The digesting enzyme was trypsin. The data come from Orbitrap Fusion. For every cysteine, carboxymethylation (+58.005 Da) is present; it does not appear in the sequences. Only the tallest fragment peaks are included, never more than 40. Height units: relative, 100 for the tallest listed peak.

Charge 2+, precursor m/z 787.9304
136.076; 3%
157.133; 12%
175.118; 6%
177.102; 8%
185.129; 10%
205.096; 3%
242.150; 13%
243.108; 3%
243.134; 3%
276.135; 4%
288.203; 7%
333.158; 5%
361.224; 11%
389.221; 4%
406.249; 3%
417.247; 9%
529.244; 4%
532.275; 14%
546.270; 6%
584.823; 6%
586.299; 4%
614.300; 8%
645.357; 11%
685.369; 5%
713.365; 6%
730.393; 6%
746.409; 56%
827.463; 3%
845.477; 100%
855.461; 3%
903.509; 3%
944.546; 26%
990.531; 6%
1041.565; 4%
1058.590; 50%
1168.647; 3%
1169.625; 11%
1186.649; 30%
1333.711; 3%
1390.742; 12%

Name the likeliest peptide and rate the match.
ALGFQNVVTIDELR [99%]

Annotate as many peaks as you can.
845.477 -> y7 | 746.409 -> y6 | 1058.590 -> y9 | 1186.649 -> y10 | 944.546 -> y8 | 532.275 -> y4 | 242.150 -> b3 | 157.133 -> a2 | 1390.742 -> y12 | 645.357 -> y5 | 361.224 -> a4 | 1169.625 -> y10-NH3 | 185.129 -> b2 | 417.247 -> y3 | 614.300 -> b6-NH3 | 177.102 -> int. GF-CO | 288.203 -> y2 | 730.393 -> b7 | 175.118 -> y1 | 584.823 -> y10-H2O²⁺ | 713.365 -> b7-NH3 | 333.158 -> int. GFQ | 276.135 -> int. FQ | 389.221 -> b4 | 1041.565 -> y9-NH3 | 1333.711 -> y11 | 205.096 -> int. GF | 1168.647 -> y10-H2O | 243.108 -> int. QN | 827.463 -> y7-H2O | 243.134 -> int. EL

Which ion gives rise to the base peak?
m/z 845.477: y7, the last 7 residues (VTIDELR), charge 1+.

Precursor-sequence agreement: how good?
m/z (calc) = 787.9305; error = -0.1 ppm.

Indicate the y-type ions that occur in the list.
y1, y2, y3, y4, y5, y6, y7, y8, y9, y10, y11 and y12.